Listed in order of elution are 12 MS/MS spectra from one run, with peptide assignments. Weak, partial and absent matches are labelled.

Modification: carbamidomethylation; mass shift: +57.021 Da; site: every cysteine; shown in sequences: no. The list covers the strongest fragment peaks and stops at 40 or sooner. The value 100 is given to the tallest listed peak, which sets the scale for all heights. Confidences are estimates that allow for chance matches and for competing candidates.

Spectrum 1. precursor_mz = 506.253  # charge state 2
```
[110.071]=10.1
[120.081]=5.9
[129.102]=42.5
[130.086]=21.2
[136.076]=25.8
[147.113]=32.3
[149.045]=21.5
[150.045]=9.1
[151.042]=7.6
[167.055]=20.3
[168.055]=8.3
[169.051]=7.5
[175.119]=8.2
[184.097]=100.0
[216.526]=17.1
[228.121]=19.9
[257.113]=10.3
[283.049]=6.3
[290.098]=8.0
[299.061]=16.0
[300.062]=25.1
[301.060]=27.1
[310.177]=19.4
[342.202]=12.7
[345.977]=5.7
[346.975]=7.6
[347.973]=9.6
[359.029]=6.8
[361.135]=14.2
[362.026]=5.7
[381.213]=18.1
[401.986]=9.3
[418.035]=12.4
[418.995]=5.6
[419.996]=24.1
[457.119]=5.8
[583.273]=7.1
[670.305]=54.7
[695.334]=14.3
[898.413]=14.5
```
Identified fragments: 147.11 (y1), 310.18 (y2), 381.21 (y3), 583.27 (y5), 670.31 (y6), 898.41 (y7), 342.20 (b2), 129.10 (y1-H2O), 130.09 (y1-NH3), 290.10 (internal SSD), 361.14 (internal SSDA), 136.08 (Y immonium)
Best candidate: LK[+100.0160]SSDAYK
How sure: 99%
Also possible: nothing close
Modified residues: succinylation on K2; Chemical formula: C44H70N10O17; Theoretical neutral mass: 1010.4920 Da; Backbone bonds with an ion: 6 of 7; Protein's organism: Mus musculus

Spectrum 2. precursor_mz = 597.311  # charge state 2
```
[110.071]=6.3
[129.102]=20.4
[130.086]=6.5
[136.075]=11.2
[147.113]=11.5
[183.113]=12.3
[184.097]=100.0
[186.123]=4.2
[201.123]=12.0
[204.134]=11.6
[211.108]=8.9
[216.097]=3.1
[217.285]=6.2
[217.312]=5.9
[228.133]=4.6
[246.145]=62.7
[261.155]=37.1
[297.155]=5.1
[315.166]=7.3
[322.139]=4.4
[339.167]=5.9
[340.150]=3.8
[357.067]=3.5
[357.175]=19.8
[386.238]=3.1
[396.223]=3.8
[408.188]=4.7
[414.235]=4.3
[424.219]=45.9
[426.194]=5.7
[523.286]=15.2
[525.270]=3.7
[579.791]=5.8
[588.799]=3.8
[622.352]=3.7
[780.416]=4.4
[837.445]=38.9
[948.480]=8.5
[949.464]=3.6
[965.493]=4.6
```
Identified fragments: 147.11 (y1), 204.13 (y2), 261.16 (y3), 424.22 (y4), 523.29 (y5), 622.35 (y6), 780.42 (y8), 837.45 (y9), 965.49 (y10), 357.18 (b2), 129.10 (y1-H2O), 130.09 (y1-NH3), 186.12 (y2-H2O), 948.48 (y10-NH3), 339.17 (b2-H2O), 340.15 (b2-NH3), 201.12 (a1), 588.80 (precursor-NH3++), 216.10 (internal GGT), 315.17 (internal GGTV), 136.08 (Y immonium)
Best candidate: K[+100.0160]QGGTVVYGGK
How sure: 99%
Also possible: nothing close
Modified residues: succinylation on K1; Chemical formula: C52H84N14O18; Theoretical neutral mass: 1192.6088 Da; Backbone bonds with an ion: 9 of 10; Protein's organism: Mus musculus

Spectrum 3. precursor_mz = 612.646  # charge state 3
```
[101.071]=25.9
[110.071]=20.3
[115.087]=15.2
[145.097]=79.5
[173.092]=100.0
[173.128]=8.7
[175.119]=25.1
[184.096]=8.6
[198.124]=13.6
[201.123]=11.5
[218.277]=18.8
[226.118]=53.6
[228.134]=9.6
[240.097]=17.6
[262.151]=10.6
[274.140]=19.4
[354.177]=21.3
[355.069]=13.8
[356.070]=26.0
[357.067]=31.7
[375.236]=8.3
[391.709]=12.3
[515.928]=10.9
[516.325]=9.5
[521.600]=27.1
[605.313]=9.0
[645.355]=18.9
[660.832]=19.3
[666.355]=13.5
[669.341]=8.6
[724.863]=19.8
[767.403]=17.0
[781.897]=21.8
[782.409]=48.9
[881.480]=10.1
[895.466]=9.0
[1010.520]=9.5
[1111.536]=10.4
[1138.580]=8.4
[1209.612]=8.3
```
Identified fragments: 175.12 (y1), 645.36 (y4), 782.41 (y5), 391.71 (y5++), 881.48 (y6), 1010.52 (y7), 1138.58 (y8), 1209.61 (y9), 605.31 (y9++), 669.34 (y10++), 781.90 (y12++), 521.60 (y12+++), 173.09 (b2), 274.14 (b3), 660.83 (y10-NH3++), 724.86 (y11-NH3++), 145.10 (a2), 198.12 (internal PQ-CO), 226.12 (internal PQ), 354.18 (internal PQQ), 101.07 (Q immonium), 110.07 (H immonium)
Best candidate: TATPQQAQEVHEK[+100.0160]LR
How sure: 99%
Also possible: nothing close
Modified residues: succinylation on K13; Chemical formula: C77H126N24O28; Theoretical neutral mass: 1834.9173 Da; Backbone bonds with an ion: 10 of 14; Protein's organism: Mus musculus

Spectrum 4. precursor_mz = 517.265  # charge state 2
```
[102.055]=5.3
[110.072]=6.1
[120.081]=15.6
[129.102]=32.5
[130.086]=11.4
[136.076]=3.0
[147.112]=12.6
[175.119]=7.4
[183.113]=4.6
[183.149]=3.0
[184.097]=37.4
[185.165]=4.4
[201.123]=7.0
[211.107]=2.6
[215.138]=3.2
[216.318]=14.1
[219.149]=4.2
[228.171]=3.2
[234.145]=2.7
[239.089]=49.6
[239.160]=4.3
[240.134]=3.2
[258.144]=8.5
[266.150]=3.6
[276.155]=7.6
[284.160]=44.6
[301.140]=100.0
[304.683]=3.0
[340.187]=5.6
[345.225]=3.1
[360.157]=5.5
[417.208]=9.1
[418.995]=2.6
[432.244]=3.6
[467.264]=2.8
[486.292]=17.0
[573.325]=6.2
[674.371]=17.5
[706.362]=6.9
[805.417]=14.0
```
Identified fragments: 147.11 (y1), 276.16 (y2), 486.29 (y4), 573.33 (y5), 674.37 (y6), 805.42 (y7), 360.16 (b2), 129.10 (y1-H2O), 130.09 (y1-NH3), 258.14 (y2-H2O), 201.12 (a1), 340.19 (internal PLE), 102.06 (E immonium)
Best candidate: K[+100.0160]MTSPLEK
How sure: 99%
Also possible: nothing close
Modified residues: succinylation on K1; Chemical formula: C44H76N10O16S; Theoretical neutral mass: 1032.5161 Da; Backbone bonds with an ion: 6 of 7; Protein's organism: Mus musculus

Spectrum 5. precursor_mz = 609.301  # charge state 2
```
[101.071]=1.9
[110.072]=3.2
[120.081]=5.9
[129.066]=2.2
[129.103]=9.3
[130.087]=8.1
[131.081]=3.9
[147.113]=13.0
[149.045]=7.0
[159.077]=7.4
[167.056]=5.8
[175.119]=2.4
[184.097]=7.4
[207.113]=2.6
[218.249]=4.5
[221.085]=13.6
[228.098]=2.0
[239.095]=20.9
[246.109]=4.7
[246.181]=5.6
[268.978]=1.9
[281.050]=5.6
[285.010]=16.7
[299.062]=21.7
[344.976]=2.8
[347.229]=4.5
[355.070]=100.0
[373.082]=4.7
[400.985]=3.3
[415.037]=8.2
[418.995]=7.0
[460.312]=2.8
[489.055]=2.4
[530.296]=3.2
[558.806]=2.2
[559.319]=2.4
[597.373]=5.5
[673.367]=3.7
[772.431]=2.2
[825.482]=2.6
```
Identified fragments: 175.12 (y1), 673.37 (y5), 772.43 (y6), 129.07 (b2), 101.07 (a2)
Best candidate: GAADMVAQAK[+100.0160]R
How sure: 90%
Also possible: nothing close
Modified residues: succinylation on K10; Chemical formula: C49H84N16O18S; Theoretical neutral mass: 1216.5870 Da; Backbone bonds with an ion: 4 of 10; Protein's organism: Mus musculus

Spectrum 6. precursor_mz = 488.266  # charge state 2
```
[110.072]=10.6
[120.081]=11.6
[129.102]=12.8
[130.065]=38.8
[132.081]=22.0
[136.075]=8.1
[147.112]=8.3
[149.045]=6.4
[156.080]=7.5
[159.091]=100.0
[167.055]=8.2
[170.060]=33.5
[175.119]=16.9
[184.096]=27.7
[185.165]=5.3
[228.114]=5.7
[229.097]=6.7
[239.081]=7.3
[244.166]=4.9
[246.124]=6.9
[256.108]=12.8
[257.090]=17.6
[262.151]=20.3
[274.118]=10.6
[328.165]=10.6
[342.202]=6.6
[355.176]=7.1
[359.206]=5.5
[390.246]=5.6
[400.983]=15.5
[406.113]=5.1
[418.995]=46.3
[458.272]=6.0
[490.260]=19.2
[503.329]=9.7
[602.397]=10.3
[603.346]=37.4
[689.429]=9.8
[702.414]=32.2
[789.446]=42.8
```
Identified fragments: 175.12 (y1), 262.15 (y2), 490.26 (y3), 603.35 (y4), 702.41 (y5), 789.45 (y6), 274.12 (b2), 256.11 (b2-H2O), 355.18 (b3-H2O), 246.12 (a2), 342.20 (internal LK[+100.0160]), 159.09 (W immonium)
Best candidate: WSVLK[+100.0160]SR
How sure: 99%
Also possible: nothing close
Modified residues: succinylation on K5; Chemical formula: C44H70N12O13; Theoretical neutral mass: 974.5185 Da; Backbone bonds with an ion: 6 of 6; Protein's organism: Mus musculus

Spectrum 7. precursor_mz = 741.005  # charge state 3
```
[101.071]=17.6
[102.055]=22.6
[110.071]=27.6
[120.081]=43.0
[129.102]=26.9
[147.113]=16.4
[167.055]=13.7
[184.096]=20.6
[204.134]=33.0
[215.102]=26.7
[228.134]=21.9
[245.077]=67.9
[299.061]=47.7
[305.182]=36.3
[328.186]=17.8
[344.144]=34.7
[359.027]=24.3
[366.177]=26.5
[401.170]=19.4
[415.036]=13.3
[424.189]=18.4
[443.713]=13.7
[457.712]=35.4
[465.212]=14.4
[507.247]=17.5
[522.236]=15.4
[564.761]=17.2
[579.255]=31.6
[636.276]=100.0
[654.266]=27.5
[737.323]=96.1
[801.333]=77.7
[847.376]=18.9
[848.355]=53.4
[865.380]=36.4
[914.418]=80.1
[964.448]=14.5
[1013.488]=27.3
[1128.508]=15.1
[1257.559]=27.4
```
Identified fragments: 147.11 (y1), 204.13 (y2), 305.18 (y3), 465.21 (y4), 522.24 (y5), 579.26 (y6), 636.28 (y7), 737.32 (y8), 865.38 (y9), 964.45 (y10), 366.18 (b2), 654.27 (b5), 801.33 (b6), 401.17 (b6++), 914.42 (b7), 457.71 (b7++), 1013.49 (b8), 507.25 (b8++), 1128.51 (b9), 564.76 (b9++), 1257.56 (b10), 129.10 (y1-H2O), 847.38 (y9-H2O), 848.36 (y9-NH3), 424.19 (y9-H2O++), 215.10 (internal VD), 228.13 (internal VQ), 245.08 (internal DE), 328.19 (internal LVD), 344.14 (internal VDE), 101.07 (Q immonium), 102.06 (E immonium), 110.07 (H immonium), 120.08 (F immonium)
Best candidate: K[+100.0160]HGCAFLVDEVQTGGGCTGK
How sure: 99%
Also possible: nothing close
Modified residues: succinylation on K1; Chemical formula: C92H145N27O33S2; Theoretical neutral mass: 2219.9940 Da; Backbone bonds with an ion: 16 of 19; Protein's organism: Mus musculus

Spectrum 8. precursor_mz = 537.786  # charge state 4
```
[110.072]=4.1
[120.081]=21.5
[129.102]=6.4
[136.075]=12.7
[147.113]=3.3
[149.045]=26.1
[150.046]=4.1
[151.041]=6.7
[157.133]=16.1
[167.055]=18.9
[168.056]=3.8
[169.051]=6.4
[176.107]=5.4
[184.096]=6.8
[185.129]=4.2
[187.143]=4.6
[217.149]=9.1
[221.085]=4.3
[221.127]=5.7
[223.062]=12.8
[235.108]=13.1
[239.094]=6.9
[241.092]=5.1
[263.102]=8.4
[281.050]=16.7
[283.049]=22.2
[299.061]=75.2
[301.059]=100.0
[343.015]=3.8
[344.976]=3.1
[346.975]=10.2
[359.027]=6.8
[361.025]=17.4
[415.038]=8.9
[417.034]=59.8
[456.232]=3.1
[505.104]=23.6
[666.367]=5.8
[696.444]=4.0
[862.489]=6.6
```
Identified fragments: 456.23 (y4), 666.37 (y6), 862.49 (y8), 185.13 (b2), 157.13 (a2), 110.07 (H immonium), 120.08 (F immonium), 136.08 (Y immonium)
Best candidate: AIFTGYYGK[+100.0160]GKPVPIHGSR
How sure: 35%
Also possible: AIFTGYYGKGK[+100.0160]PVPIHGSR (prob. 25%)

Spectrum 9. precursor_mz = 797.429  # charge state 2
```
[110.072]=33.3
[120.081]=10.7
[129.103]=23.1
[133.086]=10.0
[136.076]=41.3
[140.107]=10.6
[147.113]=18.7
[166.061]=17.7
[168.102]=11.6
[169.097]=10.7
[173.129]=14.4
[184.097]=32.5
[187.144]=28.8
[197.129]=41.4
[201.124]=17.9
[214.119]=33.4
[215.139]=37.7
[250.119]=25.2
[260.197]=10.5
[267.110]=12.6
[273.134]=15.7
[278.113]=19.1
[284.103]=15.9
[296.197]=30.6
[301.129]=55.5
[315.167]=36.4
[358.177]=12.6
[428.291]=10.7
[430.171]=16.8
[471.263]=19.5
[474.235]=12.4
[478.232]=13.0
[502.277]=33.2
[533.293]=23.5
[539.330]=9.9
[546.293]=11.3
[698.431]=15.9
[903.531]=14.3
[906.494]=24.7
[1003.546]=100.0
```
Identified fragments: 147.11 (y1), 533.29 (y4), 906.49 (y7), 1003.55 (y8), 502.28 (y8++), 215.14 (b2), 129.10 (y1-H2O), 201.12 (y2-NH3), 197.13 (b2-H2O), 296.20 (b3-H2O), 187.14 (a2), 214.12 (internal VN), 250.12 (internal NY-CO), 278.11 (internal NY), 315.17 (internal TVN), 358.18 (internal YPP), 471.26 (internal PPYI), 474.24 (internal VNYP), 478.23 (internal TVNY), 136.08 (Y immonium)
Best candidate: ITVNYPPYISK[+100.0160]AK
How sure: 85%
Also possible: nothing close
Modified residues: succinylation on K11; Chemical formula: C75H116N16O22; Theoretical neutral mass: 1592.8450 Da; Backbone bonds with an ion: 5 of 12; Protein's organism: Mus musculus

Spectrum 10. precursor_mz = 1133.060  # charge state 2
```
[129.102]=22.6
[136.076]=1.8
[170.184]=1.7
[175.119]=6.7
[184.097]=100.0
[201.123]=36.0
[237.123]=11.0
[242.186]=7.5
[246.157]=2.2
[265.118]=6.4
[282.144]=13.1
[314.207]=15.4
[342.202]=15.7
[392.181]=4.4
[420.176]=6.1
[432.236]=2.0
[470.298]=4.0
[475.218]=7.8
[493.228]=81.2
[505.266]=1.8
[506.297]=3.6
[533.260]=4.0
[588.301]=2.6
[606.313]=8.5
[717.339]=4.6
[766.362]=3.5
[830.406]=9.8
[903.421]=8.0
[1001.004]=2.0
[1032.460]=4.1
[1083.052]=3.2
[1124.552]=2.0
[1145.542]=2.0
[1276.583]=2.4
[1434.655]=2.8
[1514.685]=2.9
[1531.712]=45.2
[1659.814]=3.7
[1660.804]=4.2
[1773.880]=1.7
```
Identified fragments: 175.12 (y1), 246.16 (y2), 432.24 (y3), 717.34 (y6), 903.42 (y7), 1032.46 (y8), 1145.54 (y9), 1276.58 (y10), 1434.66 (y12), 1531.71 (y13), 766.36 (y13++), 1659.81 (y14), 830.41 (y14++), 1001.00 (y16++), 265.12 (b2), 493.23 (b3), 606.31 (b4), 1514.69 (y13-NH3), 475.22 (b3-H2O), 588.30 (b4-H2O), 237.12 (a2), 1124.55 (precursor-NH3++), 242.19 (internal LK), 314.21 (internal K[+100.0160]L-CO), 342.20 (internal K[+100.0160]L), 392.18 (internal YK[+100.0160]), 470.30 (internal K[+100.0160]LK), 505.27 (internal YK[+100.0160]L), 136.08 (Y immonium), 1660.80 (y14 isotope)
Best candidate: TYK[+100.0160]LKPGTMIEWGNNWAR
How sure: 99%
Also possible: nothing close
Modified residues: succinylation on K3; Chemical formula: C103H153N27O29S; Theoretical neutral mass: 2264.1048 Da; Backbone bonds with an ion: 13 of 17; Protein's organism: Mus musculus

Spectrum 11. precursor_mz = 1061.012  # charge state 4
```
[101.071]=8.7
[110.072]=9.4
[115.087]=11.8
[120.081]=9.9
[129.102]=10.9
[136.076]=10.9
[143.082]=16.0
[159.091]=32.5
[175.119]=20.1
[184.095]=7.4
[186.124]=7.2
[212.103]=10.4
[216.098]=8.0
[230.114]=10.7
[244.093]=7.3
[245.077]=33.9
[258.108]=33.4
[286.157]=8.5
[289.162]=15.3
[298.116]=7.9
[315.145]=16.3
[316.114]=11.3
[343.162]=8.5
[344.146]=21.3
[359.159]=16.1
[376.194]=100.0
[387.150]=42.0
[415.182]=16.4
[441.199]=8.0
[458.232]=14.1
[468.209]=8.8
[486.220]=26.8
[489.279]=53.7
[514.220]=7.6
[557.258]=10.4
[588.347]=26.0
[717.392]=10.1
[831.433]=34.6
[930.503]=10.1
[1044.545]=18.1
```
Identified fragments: 175.12 (y1), 289.16 (y2), 376.19 (y3), 489.28 (y4), 588.35 (y5), 717.39 (y6), 831.43 (y7), 930.50 (y8), 1044.55 (y9), 143.08 (b2), 258.11 (b3), 387.15 (b4), 486.22 (b5), 557.26 (b6), 468.21 (b5-H2O), 115.09 (a2), 230.11 (a3), 359.16 (a4), 216.10 (internal TN), 244.09 (internal NE), 245.08 (internal DE), 286.16 (internal VW), 315.15 (internal WQ), 316.11 (internal ADE), 343.16 (internal LND), 344.15 (internal DEV), 415.18 (internal EGK[+100.0160]), 101.07 (Q immonium), 110.07 (H immonium), 120.08 (F immonium), 159.09 (W immonium)
Best candidate: AADEVAEGK[+100.0160]LNDHFPLVVWQTGSGTQTNMNVNEVISNR
How sure: 90%
Also possible: nothing close
Modified residues: succinylation on K9; Chemical formula: C181H282N52O64S; Theoretical neutral mass: 4240.0131 Da; Backbone bonds with an ion: 14 of 37; Protein's organism: Mus musculus

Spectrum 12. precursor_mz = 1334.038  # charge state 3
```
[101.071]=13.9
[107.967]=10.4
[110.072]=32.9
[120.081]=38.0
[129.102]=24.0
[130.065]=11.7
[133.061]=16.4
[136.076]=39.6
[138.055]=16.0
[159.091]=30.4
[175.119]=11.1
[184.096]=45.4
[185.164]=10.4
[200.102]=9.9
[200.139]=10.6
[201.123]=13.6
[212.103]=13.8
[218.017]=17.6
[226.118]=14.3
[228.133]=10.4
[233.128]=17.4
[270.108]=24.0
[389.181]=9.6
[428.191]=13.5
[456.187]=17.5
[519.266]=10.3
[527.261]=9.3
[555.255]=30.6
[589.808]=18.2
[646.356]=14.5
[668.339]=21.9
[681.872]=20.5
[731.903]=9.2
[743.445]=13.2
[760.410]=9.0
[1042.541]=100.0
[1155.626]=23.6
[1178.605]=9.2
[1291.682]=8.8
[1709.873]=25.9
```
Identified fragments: 175.12 (y1), 519.27 (y4), 760.41 (y7), 1042.54 (y10), 1155.63 (y11), 1709.87 (y16), 1178.61 (b13), 228.13 (internal AVG), 270.11 (internal PGD), 456.19 (internal PGDW), 555.26 (internal PGDWV), 668.34 (internal PGDWVI), 101.07 (Q immonium), 159.09 (W immonium)
Best candidate: LPAVGGNEGVGQVIAVGSSVSALK[+100.0160]PGDWVIPANAGLGTWR
How sure: 60%
Also possible: nothing close

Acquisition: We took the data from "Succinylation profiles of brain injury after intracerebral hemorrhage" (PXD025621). Sample origin: Mus musculus. The study asks how lysine succinylation of brain proteins changes after intracerebral hemorrhage in mice. Hemorrhage was induced by collagenase injection into the left striatum, with saline-injected sham controls. Brain tissue was taken 3 days later for label-free quantitative succinylproteomics, with three biological replicates per group. Conditions of this sample: strain: C57BL/6; material: brain tissue; treatment: sham (saline injection); time: 3 days after surgery; extract: succinyllysine-enriched peptides. The proteins were cleaved with trypsin. Acquisition: HCD on Q Exactive HF.